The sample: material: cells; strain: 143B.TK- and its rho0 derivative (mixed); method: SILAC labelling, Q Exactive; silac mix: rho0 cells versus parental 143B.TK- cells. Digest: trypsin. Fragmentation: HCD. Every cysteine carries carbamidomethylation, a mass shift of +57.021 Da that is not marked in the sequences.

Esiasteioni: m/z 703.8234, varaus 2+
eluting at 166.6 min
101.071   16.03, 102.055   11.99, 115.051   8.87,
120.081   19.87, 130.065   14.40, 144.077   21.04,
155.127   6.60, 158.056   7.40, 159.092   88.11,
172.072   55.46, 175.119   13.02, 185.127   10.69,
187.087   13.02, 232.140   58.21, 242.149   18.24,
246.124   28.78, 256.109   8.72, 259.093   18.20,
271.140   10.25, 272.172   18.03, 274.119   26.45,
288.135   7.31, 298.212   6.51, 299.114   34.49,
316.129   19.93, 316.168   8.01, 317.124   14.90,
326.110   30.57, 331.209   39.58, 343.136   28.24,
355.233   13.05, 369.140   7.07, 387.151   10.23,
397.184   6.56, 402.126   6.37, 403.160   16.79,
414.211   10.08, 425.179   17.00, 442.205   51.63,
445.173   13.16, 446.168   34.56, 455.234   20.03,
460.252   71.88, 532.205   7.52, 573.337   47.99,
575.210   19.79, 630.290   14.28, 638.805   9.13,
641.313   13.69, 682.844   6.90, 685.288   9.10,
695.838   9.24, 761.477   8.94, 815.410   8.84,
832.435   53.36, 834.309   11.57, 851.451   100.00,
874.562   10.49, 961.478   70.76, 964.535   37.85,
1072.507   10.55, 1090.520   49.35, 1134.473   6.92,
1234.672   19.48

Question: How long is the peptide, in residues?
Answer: Number of residues: 11.

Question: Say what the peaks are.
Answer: 175.119 [y1] | 232.140 [y2] | 331.209 [y3] | 460.252 [y4] | 573.337 [y5] | 832.435 [y7] | 961.478 [y8] | 1090.520 [y9] | 638.805 [y10 2+] | 317.124 [b2] | 446.168 [b3] | 575.210 [b4] | 834.309 [b6] | 815.410 [y7-NH3] | 1072.507 [y9-H2O] | 630.290 [y10-NH3 2+] | 299.114 [b2-H2O] | 259.093 [internal EE] | 288.135 [internal WE-CO] | 316.129 [internal WE] | 369.140 [internal EEQ-H2O] | 387.151 [internal EEQ] | 445.173 [internal WEE] | 101.071 [Q immonium] | 102.055 [E immonium] | 159.092 [W immonium]

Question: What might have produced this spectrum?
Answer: (carb)-SWEEQMIEVGR (99%)

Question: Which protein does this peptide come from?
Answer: Transcription factor A, mitochondrial (TFAM, Q00059), residues 217 to 227.

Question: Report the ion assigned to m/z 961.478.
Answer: For m/z 961.478, the assignment is y8: the last 8 residues (EQMIEVGR), charge 1+.